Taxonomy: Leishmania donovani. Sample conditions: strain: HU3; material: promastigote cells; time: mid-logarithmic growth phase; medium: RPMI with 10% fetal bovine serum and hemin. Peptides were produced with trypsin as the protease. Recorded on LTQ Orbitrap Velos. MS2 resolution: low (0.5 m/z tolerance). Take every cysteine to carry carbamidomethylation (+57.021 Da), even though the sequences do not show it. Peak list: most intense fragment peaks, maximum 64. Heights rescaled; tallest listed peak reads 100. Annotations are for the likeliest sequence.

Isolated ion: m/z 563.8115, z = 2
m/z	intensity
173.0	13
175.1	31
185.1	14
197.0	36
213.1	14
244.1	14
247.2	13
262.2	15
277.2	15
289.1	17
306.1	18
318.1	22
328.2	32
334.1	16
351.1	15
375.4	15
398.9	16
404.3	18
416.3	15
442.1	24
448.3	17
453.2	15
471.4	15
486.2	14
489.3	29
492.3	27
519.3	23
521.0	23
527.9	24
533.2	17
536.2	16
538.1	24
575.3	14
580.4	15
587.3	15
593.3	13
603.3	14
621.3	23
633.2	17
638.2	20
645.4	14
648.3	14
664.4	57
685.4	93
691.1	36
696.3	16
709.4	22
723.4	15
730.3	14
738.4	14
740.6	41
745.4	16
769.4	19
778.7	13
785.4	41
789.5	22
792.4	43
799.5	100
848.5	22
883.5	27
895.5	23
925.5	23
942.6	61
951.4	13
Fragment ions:
y2: 262.2
y4: 489.3
y6: 685.4
y7: 799.5
y8: 942.6
b2: 185.1
b3: 328.2
b4: 442.1
y2-H2O: 244.1
b6-NH3: 621.3
b8-NH3: 848.5
Peptide matches:
- ALE[+14.0157]NPVNLDK	90%
Mass error: +4.8 ppm; Share of listed intensity explained: 28%; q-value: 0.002; Order taken from the database: A1-L2, P5-V6, N7-L8, D9-K10